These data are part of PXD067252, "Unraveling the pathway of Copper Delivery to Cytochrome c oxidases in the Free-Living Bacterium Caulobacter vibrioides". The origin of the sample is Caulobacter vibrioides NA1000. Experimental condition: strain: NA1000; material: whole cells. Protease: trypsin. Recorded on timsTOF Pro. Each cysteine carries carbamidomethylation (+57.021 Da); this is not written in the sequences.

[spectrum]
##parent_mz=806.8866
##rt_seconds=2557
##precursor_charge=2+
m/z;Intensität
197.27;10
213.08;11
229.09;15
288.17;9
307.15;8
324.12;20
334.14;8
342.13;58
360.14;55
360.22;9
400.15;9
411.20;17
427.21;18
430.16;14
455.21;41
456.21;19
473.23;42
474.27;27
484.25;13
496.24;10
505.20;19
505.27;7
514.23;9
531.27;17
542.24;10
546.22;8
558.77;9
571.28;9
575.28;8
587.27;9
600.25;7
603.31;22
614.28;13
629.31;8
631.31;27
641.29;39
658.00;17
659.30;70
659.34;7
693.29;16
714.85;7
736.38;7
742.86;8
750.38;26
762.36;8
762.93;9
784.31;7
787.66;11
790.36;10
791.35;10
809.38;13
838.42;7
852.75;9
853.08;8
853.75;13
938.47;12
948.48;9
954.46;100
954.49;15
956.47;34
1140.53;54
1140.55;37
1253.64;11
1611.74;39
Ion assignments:
m/z 360.22: y3
m/z 474.27: y4
m/z 603.31: y5
m/z 750.38: y6
m/z 954.46: y8
m/z 1140.55: y9
m/z 1253.64: y10
m/z 360.14: b3
m/z 473.23: b4
m/z 659.30: b5
m/z 790.36: y7-NH3
m/z 342.13: b3-H2O
m/z 455.21: b4-H2O
m/z 641.29: b5-H2O
m/z 631.31: a5
m/z 229.09: internal-NN
m/z 334.14: internal-GFE
m/z 505.20: internal-FENN
Peptide call: ETELWFGFENNVK, 99%
Chemical formula: C75H105N17O23 | Calculated monoisotopic mass: 1611.7569 Da | Error: +1.1 ppm | Neutral mass: 1611.759 Da